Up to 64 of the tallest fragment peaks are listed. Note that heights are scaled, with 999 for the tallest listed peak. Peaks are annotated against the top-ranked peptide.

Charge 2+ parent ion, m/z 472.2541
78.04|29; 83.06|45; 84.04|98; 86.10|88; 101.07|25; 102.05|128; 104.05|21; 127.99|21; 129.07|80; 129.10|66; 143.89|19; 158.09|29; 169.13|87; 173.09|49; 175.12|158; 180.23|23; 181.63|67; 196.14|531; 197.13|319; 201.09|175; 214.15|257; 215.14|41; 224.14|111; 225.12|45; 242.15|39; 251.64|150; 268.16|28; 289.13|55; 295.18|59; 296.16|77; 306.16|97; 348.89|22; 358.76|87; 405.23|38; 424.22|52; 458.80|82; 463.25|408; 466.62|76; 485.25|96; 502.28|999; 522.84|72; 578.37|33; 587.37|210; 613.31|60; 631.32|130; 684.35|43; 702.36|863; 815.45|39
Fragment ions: y1 = 175.12, y2 = 306.16, y3 = 405.23, y4 = 502.28, y4²⁺ = 251.64, y5 = 631.32, y6 = 702.36, y7 = 815.45, b2 = 242.15, y1-NH3 = 158.09, y2-NH3 = 289.13, y4-NH3 = 485.25, y5-H2O = 613.31, y6-H2O = 684.35, b2-H2O = 224.14, b2-NH3 = 225.12, b3-H2O = 295.18, b3-NH3 = 296.16, b4-H2O = 424.22, a1 = 101.07, a2 = 214.15, parent-H2O²⁺ = 463.25, PV-CO internal = 169.13, AE-CO internal = 173.09, PV internal = 197.13, AE internal = 201.09, immonium E-H2O = 84.04, immonium L/I = 86.10, immonium E = 102.05, immonium M = 104.05
Top candidate: QIAEPVMR
Match confidence: firm, 99%
Also possible: none
Chemical formula: C40H70N12O12S
Calculated mass: 942.4957 Da
Mass error: -2.2 ppm
Matched intensity: 76%
Bonds covered: 7 of 7
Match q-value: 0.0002
Protein match: Alpha,alpha-trehalose-phosphate synthase [UDP-forming] 5 (TPS5, O23617)
Residues: 683-690
Measured neutral mass: 942.494 Da

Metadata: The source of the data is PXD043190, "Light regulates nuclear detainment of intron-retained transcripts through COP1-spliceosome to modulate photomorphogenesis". Sampled organism(s): Arabidopsis thaliana. Recorded for this sample: genotype: DCS3 overexpression (HA tag); treatment: immunoprecipitation bait DCS3 (HA tag). Protease used: trypsin. Acquired on Orbitrap Fusion with HCD.